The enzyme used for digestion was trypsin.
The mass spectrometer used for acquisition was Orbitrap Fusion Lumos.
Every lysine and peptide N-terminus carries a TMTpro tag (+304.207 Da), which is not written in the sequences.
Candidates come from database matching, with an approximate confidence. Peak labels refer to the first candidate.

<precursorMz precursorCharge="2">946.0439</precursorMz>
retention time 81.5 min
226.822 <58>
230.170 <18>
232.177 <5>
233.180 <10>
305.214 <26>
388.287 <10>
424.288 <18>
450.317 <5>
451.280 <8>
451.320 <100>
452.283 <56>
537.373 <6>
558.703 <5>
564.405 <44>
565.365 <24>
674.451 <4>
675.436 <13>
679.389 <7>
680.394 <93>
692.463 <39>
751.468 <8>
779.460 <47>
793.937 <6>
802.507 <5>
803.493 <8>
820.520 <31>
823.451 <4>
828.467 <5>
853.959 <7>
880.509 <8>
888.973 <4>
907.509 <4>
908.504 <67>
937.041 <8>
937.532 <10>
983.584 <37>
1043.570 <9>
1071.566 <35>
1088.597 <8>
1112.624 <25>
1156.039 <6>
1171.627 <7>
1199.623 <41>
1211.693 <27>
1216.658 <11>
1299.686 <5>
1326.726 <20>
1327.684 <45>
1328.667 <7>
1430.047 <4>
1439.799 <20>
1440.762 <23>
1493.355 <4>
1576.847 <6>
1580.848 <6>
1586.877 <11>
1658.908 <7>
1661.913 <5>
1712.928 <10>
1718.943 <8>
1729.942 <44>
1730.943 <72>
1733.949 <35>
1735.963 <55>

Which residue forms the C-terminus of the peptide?
That is lysine (K).

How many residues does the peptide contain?
10 residues in total.

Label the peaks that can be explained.
y1 +K = 451.320, y2 +L = 564.405, y3 +Q = 692.463, y4 +Q = 820.520, y5 +Y = 983.584, y6 +E = 1112.624, y7 +V = 1211.693, y8 +D = 1326.726, y9 +L = 1439.799, b1 +F = 452.283, b2 +L = 565.365, b3 +D = 680.394, b4 +V = 779.460, b5 +E = 908.504, b6 +Y = 1071.566, b7 +Q = 1199.623, b8 +Q = 1327.684, b9 +L = 1440.762, y3-H2O = 674.451, y3-NH3 = 675.436, y4-H2O = 802.507, y4-NH3 = 803.493, a1 = 424.288, a2 = 537.373, a4 = 751.468, a5 = 880.509, a6 = 1043.570, a7 = 1171.627, a8 = 1299.686, prec-H2O++ = 937.041, prec-NH3++ = 937.532, cleaved tag = 305.214

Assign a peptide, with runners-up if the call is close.
FLDVEYQQLK [0.99]

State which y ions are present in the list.
y1, y2, y3, y4, y5, y6, y7, y8 and y9.

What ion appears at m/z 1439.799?
m/z 1439.799 is y9: the last 9 residues (LDVEYQQLK), charge 1+.

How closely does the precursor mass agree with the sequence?
By calculation the m/z is 946.0447, which means an error of -0.8 ppm.

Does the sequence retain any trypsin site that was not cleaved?
Missed sites: 0.